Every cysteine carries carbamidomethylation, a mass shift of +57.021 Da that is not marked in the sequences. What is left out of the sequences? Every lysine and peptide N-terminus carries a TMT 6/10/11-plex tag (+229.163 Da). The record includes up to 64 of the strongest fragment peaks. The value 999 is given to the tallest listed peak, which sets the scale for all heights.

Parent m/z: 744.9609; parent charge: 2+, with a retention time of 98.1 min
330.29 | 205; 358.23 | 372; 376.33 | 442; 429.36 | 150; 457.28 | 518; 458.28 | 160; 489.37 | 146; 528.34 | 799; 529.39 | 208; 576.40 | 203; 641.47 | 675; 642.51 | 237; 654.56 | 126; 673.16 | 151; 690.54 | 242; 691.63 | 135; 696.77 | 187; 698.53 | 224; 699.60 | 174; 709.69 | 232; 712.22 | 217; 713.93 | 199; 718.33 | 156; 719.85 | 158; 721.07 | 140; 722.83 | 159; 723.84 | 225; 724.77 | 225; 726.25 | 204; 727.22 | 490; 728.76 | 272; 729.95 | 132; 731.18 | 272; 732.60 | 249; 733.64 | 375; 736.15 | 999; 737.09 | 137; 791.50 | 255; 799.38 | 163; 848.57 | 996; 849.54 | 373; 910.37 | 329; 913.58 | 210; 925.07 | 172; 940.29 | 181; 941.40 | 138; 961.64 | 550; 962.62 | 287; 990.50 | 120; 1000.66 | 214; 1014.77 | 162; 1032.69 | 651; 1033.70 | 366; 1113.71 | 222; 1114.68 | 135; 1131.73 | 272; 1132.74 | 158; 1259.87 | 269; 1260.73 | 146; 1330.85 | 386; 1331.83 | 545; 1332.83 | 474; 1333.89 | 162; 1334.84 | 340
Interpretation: GAVALGTNSLK
Match confidence: 99%
Modified residues: only the fixed ones; Chemical formula: C60[13C]8H119N15[15N]2O19; Calculated monoisotopic mass: 1487.9077 Da; Precursor mass error: -0.3 ppm; Explained intensity: 56%; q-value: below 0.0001; Protein's organism: Homo sapiens; Neutral mass: 1487.907 Da
Identified fragments:
- 376.33: y1
- 489.37: y2
- 576.40: y3
- 690.54: y4
- 791.50: y5
- 848.57: y6
- 961.64: y7
- 1032.69: y8
- 1131.73: y9
- 358.23: b2
- 457.28: b3
- 528.34: b4
- 641.47: b5
- 698.53: b6
- 913.58: b8
- 1000.66: b9
- 1113.71: b10
- 330.29: a2
- 429.36: a3
- 736.15: precursor-H2O++
- 458.28: b3 isotope
- 529.39: b4 isotope
- 642.51: b5 isotope
- 691.63: y4 isotope
- 849.54: y6 isotope
- 962.62: y7 isotope
- 1033.70: y8 isotope
- 1132.74: y9 isotope

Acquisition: The material is from Homo sapiens. On-bead tryptic digestion of proximity-labeled proteins, TMT 11-plex labeling, high-pH reversed-phase fractionation into eight fractions; nanoLC C18 50 cm, Orbitrap Fusion with multinotch SPS-MS3 quantitation. Peptides were produced with trypsin as the protease. The measurements used Orbitrap Fusion as the mass spectrometer and CID for fragmentation. MS2 resolution: low (0.5 m/z tolerance).